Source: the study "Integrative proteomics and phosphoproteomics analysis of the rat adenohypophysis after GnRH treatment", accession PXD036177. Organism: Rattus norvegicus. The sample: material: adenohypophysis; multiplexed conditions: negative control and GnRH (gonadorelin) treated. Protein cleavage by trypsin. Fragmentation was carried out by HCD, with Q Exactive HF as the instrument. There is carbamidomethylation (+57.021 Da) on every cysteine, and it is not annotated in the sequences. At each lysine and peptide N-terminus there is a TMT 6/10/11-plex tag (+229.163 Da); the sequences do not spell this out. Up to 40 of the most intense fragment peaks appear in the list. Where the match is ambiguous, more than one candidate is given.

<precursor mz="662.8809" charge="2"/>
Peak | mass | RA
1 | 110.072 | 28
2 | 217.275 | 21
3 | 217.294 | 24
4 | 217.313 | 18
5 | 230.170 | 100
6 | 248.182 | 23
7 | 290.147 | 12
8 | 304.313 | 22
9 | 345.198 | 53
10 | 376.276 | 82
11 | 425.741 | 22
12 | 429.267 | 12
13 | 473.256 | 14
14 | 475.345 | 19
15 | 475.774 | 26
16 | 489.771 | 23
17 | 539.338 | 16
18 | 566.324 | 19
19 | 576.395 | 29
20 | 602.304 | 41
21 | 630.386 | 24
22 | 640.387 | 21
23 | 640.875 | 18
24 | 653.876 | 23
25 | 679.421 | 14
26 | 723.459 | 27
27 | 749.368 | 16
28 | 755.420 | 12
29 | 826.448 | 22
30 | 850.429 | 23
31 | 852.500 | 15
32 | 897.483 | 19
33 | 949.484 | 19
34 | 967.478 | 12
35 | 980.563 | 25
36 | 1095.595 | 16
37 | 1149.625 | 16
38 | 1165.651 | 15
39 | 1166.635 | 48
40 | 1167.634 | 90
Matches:
1. DQEFTVK (very high, 99%)
Chemical formula: C54[13C]8H99N11[15N]2O18 | Precursor mass error: +2.4 ppm | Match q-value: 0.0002 | Source protein: Filamin A (Flna, A0A8I5ZV49) | Species: Rattus norvegicus | Stretches of unproven order: none
Annotated peaks:
376.276 y1
475.345 y2
576.395 y3
723.459 y4
852.500 y5
980.563 y6
345.198 b1
473.256 b2
602.304 b3
749.368 b4
949.484 b6
653.876 precursor-H2O²⁺
230.170 intact tag